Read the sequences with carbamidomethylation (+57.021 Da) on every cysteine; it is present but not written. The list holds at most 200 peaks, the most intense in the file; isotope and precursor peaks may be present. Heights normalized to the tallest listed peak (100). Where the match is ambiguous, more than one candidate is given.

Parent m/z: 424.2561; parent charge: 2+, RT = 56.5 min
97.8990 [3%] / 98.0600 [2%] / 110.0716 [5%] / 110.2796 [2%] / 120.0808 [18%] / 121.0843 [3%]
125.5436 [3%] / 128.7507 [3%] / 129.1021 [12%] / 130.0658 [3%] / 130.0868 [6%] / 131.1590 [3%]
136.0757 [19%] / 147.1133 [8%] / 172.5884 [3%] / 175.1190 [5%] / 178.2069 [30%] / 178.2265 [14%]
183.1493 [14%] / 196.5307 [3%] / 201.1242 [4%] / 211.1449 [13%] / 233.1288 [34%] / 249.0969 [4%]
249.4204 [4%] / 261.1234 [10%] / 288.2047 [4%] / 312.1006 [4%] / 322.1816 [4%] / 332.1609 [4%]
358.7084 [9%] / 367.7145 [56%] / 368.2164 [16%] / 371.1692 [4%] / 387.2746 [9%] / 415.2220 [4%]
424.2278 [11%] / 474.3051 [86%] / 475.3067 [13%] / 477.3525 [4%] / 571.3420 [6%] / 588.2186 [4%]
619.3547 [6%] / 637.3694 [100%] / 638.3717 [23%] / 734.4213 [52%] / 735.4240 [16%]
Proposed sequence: LPYSVIR
Match probability: 99%
Lower-ranked matches: none
Elemental formula: C40H66N10O10
Bond coverage: 6 of 6
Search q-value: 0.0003
Cleavage: one end was not made by the enzyme
Explained peaks: {"136.0757": "imm Y", "175.1190": "y1+", "183.1493": "a2+", "211.1449": "b2+", "233.1288": "internal-PY-CO", "261.1234": "internal-PY", "288.2047": "y2+", "358.7084": "y6-H2O++", "367.7145": "y6++", "368.2164": "y6++ M+1", "387.2746": "y3+", "474.3051": "y4+", "475.3067": "y4+ M+1", "619.3547": "y5-H2O+", "637.3694": "y5+", "638.3717": "y5+ M+1", "734.4213": "y6+", "735.4240": "y6+ M+1"}

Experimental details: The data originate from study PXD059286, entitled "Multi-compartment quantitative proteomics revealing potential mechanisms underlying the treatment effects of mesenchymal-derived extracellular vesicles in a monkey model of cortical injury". This one is from Macaca mulatta. Conditions of this sample: material: depleted plasma; health: cortical injury of primary motor cortex; time: 14 days after injury (before second infusion). The proteins underwent trypsin digestion. Acquired on Orbitrap Fusion Lumos with HCD.